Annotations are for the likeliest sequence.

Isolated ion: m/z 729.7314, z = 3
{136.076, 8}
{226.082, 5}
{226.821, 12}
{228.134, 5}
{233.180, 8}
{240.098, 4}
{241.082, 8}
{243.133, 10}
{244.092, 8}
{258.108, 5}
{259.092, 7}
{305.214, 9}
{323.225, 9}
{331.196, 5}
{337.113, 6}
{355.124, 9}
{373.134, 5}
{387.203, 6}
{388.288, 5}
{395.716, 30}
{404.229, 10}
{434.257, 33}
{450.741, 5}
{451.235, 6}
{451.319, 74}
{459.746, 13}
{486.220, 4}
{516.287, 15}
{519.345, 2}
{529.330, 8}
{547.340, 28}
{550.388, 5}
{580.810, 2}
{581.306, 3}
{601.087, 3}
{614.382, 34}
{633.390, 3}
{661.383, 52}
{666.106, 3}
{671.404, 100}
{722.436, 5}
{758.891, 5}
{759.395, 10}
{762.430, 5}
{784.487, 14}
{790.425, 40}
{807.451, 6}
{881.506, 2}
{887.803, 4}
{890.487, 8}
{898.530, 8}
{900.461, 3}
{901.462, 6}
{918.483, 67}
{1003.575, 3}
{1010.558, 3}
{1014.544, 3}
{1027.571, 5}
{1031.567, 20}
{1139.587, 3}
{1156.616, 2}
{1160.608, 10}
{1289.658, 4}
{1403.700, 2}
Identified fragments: y1 +K[+304.2071] 451.319 | y2 +Y 614.382 | y3 +G 671.404 | y4 +L 784.487 | y5 +N 898.530 | y6 +E 1027.571 | y7 +E 1156.616 | b1 +[+304.2071]-E 434.257 | b2 +L 547.340 | b3 +N 661.383 | b4 +E 790.425 | b5 +Q 918.483 | b6 +L 1031.567 | b7 +E 1160.608 | b8 +E 1289.658 | b9 +N 1403.700 | y5-NH3 881.506 | y7-NH3 1139.587 | b2-H2O 529.330 | b5-NH3 901.462 | b6-NH3 1014.544 | a2 519.345 | a3 633.390 | a4 762.430 | a5 890.487 | a6 1003.575 | int(NE-H2O) 226.082 | int(LN) 228.134 | int(EQ-H2O) 240.098 | int(EE-H2O) 241.082 | int(LE) 243.133 | int(NE) 244.092 | int(EQ) 258.108 | int(EE) 259.092 | int(EEN-H2O) 355.124 | int(EEN) 373.134 | int(LEEN) 486.220 | imm(Y) 136.076 | whole tag 305.214
Putative IDs:
1. [+304.2071]-ELNEQLEENLGYK[+304.2071] (almost certain)
PTMs: a TMTpro tag on the N-terminus and a TMTpro tag on K13
Chemical formula: C84[13C]14H157N19[15N]4O32
Mass error: +0.3 ppm
Backbone bonds with an ion: 12 of 12
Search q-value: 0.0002
Order not shown by the fragments: none

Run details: The protease used was trypsin. Instrument | Orbitrap Fusion Lumos.